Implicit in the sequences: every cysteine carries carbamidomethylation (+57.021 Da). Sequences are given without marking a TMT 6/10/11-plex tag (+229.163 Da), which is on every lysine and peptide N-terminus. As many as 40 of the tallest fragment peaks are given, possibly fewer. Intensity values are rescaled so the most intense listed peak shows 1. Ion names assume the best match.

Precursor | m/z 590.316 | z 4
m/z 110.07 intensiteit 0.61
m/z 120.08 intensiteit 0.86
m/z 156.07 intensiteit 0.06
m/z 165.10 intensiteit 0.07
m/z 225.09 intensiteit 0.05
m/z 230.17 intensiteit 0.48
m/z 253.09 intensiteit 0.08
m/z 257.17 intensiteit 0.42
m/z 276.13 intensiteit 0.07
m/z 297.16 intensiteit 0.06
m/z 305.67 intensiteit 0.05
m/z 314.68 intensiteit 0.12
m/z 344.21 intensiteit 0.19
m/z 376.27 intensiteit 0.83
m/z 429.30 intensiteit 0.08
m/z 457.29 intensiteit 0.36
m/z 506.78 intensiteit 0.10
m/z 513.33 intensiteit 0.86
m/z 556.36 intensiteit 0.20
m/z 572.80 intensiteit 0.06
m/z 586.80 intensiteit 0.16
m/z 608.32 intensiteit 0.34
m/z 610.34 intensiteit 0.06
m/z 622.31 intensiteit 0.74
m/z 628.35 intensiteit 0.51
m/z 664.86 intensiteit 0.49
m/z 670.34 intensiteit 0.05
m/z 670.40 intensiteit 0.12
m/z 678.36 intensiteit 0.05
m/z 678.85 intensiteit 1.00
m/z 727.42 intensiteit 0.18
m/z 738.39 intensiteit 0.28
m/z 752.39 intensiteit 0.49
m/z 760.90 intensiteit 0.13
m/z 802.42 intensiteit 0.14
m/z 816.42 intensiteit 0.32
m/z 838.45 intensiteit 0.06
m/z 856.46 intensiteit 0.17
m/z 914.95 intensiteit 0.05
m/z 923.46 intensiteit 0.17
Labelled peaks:
110.07 → immonium H
120.08 → immonium F
225.09 → int. DH-28
230.17 → tag ion
253.09 → int. DH
257.17 → y2^2
276.13 → int. FQ
305.67 → y3-18^2
314.68 → y3^2
344.21 → b1
376.27 → y1
429.30 → a2
457.29 → b2
506.78 → b7^2
513.33 → y2
556.36 → b3
586.80 → b8^2
610.34 → y3-18
622.31 → b9^2
628.35 → y3
670.34 → b10-17^2
670.40 → b4
678.85 → b10^2
727.42 → y4
752.39 → b11^2
816.42 → b12^2
838.45 → b6-18
856.46 → b6
914.95 → b14-17^2
923.46 → b14^2
Top candidate: NLVNADRCALFQVDHK (99%)
Modified residues: only the fixed ones
Formula: C97[13C]8H170N28[15N]2O29S
Calculated mass: 2357.2680 Da
Neutral mass: 2357.235 Da
Order not shown by the fragments: A5-D6

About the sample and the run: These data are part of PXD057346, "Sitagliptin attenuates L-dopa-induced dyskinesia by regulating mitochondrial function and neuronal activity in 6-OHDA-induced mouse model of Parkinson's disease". Organism(s): Mus musculus. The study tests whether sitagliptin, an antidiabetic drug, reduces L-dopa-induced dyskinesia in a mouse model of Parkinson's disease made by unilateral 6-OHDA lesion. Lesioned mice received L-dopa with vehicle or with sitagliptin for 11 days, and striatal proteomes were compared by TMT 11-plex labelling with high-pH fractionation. Conditions of this sample: run type: fraction series; material: striatum; mixed conditions: vehicle + L-dopa and sitagliptin + L-dopa; fraction: fraction 11. Proteins were cut into peptides with trypsin. How were the spectra acquired? On Orbitrap Exploris 240, using HCD.